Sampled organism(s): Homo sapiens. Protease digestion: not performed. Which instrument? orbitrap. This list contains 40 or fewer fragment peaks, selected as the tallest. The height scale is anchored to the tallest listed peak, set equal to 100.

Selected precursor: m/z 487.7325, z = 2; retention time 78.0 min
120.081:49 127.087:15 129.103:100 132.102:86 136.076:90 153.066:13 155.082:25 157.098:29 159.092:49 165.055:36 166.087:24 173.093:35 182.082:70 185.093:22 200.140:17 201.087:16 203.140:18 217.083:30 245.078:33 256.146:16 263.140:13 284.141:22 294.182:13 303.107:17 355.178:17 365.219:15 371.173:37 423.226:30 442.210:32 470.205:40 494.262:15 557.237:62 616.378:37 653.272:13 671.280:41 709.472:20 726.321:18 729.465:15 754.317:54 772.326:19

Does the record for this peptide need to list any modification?
Modifications to report: none.

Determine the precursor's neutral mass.
Mass (neutral) 973.450 Da, computed as (m/z − 1.00728) × 2.

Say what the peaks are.
y1 +L	132.10
y2 +A	203.14
b2 +SP	185.09
b3 +W	371.17
b4 +A	442.21
b5 +D	557.24
b6 +N	671.28
b7 +T	772.33
b6-H2O	653.27
b7-H2O	754.32
a2	157.10
internal PWA	355.18
internal PWAD	470.21
imm(W)	159.09

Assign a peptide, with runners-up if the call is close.
  SPWADNTAL (prob. 0.99)

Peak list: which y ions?
y1 and y2.